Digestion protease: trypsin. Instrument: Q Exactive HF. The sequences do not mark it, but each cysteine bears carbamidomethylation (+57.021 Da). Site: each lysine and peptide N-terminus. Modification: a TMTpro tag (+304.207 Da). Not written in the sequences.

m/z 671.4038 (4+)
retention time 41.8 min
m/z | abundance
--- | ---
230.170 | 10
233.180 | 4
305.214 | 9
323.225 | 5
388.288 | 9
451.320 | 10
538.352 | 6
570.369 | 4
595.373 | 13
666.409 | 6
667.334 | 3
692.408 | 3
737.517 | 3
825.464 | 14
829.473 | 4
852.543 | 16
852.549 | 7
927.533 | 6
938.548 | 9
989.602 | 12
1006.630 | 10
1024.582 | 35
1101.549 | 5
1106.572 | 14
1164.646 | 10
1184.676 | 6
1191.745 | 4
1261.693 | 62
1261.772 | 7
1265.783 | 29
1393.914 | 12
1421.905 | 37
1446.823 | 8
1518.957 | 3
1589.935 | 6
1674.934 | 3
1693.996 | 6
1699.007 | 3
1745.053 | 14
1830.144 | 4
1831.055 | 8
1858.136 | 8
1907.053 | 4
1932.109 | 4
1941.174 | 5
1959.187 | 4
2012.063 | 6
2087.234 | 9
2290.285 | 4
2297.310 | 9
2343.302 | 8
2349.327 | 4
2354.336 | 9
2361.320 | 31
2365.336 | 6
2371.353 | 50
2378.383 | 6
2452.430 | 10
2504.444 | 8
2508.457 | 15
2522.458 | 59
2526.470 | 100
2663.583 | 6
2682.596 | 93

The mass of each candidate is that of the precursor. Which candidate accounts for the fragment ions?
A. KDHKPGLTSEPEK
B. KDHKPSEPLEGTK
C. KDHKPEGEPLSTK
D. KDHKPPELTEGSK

D (KDHKPPELTEGSK).

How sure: 0.99
Peak identities:
  305.214 whole tag
  451.320 y1
  538.352 y2
  595.373 y3
  667.334 int. PPELTE
  737.517 b1
  825.464 y5
  852.543 b2
  938.548 y6
  989.602 b3
  1164.646 y8
  1261.693 y9
  1393.914 a4
  1421.905 b4
  1518.957 b5
  1693.996 y10
  1745.053 b7
  1830.144 a8
  1831.055 y11
  1858.136 b8
  1941.174 b9-H2O
  1959.187 b9
  2682.596 precursor